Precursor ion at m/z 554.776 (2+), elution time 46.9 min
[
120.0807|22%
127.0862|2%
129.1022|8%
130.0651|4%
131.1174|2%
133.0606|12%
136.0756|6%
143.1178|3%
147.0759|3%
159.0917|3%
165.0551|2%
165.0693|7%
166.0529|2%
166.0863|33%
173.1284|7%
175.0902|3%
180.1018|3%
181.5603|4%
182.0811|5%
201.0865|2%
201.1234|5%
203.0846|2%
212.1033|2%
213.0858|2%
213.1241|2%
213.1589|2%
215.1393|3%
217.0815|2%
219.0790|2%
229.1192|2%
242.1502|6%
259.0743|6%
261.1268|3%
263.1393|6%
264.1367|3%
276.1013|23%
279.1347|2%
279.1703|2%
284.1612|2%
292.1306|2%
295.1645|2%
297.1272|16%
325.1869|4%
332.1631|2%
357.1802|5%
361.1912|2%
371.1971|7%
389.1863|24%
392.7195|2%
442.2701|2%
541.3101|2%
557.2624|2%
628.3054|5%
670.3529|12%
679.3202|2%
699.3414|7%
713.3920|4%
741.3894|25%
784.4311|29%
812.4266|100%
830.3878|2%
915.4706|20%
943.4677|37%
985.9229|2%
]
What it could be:
  IAREAEAAMF (0.99)
Modifications: none
Molecular formula: C48H77N13O15S
Theoretical neutral mass: 1107.5383 Da
Explained intensity: 60%
Cleavages seen: 5 of 9
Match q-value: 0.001
Taxon: Homo sapiens
Precursor neutral mass: 1107.537 Da
Stretches of unproven order: I1-A5
Fragment ions:
[
120.0807|22% <imm F>
127.0862|2% <none>
129.1022|8% <none>
130.0651|4% <none>
131.1174|2% <none>
133.0606|12% <none>
136.0756|6% <none>
143.1178|3% <none>
147.0759|3% <none>
159.0917|3% <none>
165.0551|2% <none>
165.0693|7% <none>
166.0529|2% <none>
166.0863|33% <y1>
173.1284|7% <none>
175.0902|3% <internal AM-CO>
180.1018|3% <none>
181.5603|4% <none>
182.0811|5% <none>
201.0865|2% <internal EA>
201.1234|5% <none>
203.0846|2% <internal AM>
212.1033|2% <none>
213.0858|2% <none>
213.1241|2% <none>
213.1589|2% <none>
215.1393|3% <none>
217.0815|2% <none>
219.0790|2% <none>
229.1192|2% <none>
242.1502|6% <none>
259.0743|6% <none>
261.1268|3% <none>
263.1393|6% <none>
264.1367|3% <none>
276.1013|23% <none>
279.1347|2% <none>
279.1703|2% <none>
284.1612|2% <none>
292.1306|2% <none>
295.1645|2% <none>
297.1272|16% <y2>
325.1869|4% <none>
332.1631|2% <none>
357.1802|5% <none>
361.1912|2% <none>
371.1971|7% <b7++>
389.1863|24% <none>
392.7195|2% <none>
442.2701|2% <none>
541.3101|2% <b5>
557.2624|2% <none>
628.3054|5% <none>
670.3529|12% <b6>
679.3202|2% <none>
699.3414|7% <none>
713.3920|4% <a7>
741.3894|25% <b7>
784.4311|29% <a8>
812.4266|100% <b8>
830.3878|2% <none>
915.4706|20% <a9>
943.4677|37% <b9>
985.9229|2% <none>
]

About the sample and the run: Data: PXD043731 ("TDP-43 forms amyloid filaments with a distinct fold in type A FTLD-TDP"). Source organism: Homo sapiens. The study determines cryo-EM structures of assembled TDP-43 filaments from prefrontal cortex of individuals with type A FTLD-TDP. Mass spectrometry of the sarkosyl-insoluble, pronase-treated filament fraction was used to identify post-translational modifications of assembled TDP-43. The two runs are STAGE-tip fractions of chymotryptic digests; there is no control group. Cleaved with chymotrypsin. For these measurements the instrument was Orbitrap Eclipse and fragmentation was done by HCD.